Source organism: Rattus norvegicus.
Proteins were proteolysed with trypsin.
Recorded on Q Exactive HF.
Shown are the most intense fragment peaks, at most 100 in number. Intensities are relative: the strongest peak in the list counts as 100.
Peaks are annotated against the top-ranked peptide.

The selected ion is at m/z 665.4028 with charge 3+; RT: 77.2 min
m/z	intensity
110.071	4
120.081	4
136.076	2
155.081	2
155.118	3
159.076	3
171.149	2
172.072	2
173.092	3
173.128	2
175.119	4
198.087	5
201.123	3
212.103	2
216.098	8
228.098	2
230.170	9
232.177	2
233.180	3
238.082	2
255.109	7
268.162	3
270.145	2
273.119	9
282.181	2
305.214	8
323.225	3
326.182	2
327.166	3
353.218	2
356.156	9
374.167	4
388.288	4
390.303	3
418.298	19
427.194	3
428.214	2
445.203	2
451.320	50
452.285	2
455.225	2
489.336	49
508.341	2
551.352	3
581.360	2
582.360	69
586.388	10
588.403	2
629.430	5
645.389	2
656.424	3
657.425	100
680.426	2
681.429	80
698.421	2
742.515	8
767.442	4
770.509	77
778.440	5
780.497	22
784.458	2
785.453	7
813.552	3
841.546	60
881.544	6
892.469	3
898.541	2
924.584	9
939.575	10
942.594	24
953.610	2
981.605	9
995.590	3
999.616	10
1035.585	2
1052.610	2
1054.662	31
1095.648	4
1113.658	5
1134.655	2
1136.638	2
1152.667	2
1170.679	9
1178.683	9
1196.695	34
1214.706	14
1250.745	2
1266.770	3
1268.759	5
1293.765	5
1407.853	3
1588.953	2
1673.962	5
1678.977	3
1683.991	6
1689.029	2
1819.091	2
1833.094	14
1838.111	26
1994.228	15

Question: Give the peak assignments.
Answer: internal-AT-18 155.081 | internal-TG 159.076 | internal-GN 172.072 | internal-AT 173.092 | internal-TV-28 173.128 | internal-NT-18 198.087 | internal-TV 201.123 | internal-NT 216.098 | internal-TGN-18 255.109 | internal-TGN 273.119 | internal-PAL 282.181 | intact tag 305.214 | internal-APAL 353.218 | internal-TGNT 374.167 | a1 390.303 | b1 418.298 | y1 451.320 | b2 489.336 | y2 582.360 | b3 586.388 | a4 629.430 | b4 657.425 | y3 681.429 | a5 742.515 | b5 770.509 | y4 780.497 | a6 813.552 | b6 841.546 | y5 881.544 | b7-18 924.584 | b7 942.594 | b8-18 981.605 | y6 995.590 | b8 999.616 | y7-17 1035.585 | y7 1052.610 | b9-18 1095.648 | b9 1113.658 | y8-17 1136.638 | b10-18 1196.695 | b10 1214.706

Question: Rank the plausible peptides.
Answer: [+304.2071]-LAPALATGNTVVMK[+304.2071]
Certainty: 99%

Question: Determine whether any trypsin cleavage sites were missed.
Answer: No, none.

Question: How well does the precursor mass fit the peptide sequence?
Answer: The calculated m/z comes out at 665.4036, for an error of -1.3 ppm.

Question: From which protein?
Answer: Aldehyde dehydrogenase X, mitochondrial (Aldh1b1, Q66HF8), residues 198 to 211.